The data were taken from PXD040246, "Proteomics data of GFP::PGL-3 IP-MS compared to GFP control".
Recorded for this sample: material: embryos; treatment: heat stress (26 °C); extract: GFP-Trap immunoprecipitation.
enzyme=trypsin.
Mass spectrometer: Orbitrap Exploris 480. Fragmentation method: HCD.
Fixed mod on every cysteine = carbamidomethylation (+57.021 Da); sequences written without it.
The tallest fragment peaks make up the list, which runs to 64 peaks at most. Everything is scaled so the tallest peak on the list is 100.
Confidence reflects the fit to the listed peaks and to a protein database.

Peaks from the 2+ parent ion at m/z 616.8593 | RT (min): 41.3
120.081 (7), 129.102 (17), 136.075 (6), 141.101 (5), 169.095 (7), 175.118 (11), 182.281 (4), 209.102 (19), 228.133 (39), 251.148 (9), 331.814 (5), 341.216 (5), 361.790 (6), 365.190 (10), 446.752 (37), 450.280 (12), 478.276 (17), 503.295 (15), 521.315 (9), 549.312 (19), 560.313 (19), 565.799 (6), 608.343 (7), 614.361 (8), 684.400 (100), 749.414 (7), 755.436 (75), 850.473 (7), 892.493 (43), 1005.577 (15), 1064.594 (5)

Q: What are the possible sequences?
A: INLHAPAEVLR [0.99]

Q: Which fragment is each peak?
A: 141.101 [int. AP-28], 169.095 [int. AP], 175.118 [y1], 209.102 [int. HA], 228.133 [b2], 251.148 [int. LH], 341.216 [b3], 365.190 [int. NLH], 446.752 [y8^2], 450.280 [a4], 478.276 [b4], 503.295 [y9^2], 521.315 [a5], 549.312 [b5], 560.313 [y10^2], 608.343 [prec-17^2], 684.400 [y6], 755.436 [y7], 892.493 [y8], 1005.577 [y9]